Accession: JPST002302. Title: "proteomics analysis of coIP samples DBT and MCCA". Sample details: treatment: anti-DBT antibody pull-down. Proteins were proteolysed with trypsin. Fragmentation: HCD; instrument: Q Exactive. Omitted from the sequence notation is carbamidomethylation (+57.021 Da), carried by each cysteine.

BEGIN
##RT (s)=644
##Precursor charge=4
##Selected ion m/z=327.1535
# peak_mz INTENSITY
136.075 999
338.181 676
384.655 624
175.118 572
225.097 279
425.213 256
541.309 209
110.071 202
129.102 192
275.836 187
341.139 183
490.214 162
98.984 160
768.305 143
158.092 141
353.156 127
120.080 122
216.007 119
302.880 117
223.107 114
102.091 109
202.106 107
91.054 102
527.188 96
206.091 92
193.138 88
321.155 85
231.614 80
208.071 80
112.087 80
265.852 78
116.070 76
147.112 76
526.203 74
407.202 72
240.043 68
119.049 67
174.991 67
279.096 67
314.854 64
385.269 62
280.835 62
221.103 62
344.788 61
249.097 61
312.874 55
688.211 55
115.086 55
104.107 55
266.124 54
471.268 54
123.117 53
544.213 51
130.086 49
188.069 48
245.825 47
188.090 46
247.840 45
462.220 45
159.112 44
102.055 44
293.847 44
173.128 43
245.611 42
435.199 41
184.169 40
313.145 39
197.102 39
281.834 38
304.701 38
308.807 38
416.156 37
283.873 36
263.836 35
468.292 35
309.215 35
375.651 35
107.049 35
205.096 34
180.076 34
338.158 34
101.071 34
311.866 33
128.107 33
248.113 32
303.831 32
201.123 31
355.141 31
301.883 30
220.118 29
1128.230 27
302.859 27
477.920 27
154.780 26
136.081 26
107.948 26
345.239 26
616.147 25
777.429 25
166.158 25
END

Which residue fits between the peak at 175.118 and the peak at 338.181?
The gap equals 163.063 and corresponds to tyrosine (Y), which has a residue mass of 163.063.

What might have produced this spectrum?
SHQHYDLSYR
Certainty: 0.99

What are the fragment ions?
y(1) = 175.12 | y(2) = 338.18 | y(3) = 425.21 | b(2) = 225.10 | b(3) = 353.16 | b(4) = 490.21 | b(4)++ = 245.61 | b(6) = 768.31 | b(6)++ = 384.66 | y(1)-NH3 = 158.09 | y(2)-NH3 = 321.16 | y(3)-H2O = 407.20 | b(6)-H2O++ = 375.65 | a(2) = 197.10 | a(4) = 462.22 | internal LS-CO = 173.13 | internal LS = 201.12 | internal HQ = 266.12 | internal YD = 279.10 | internal HYD = 416.16 | internal QHYD = 544.21 | immonium Q = 101.07 | immonium H = 110.07 | immonium R-NH3 = 112.09 | immonium Y = 136.08

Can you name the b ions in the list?
b2, b3, b4 and b6.

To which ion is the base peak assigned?
The signal at m/z 136.075 is annotated immonium Y: the immonium ion of tyrosine.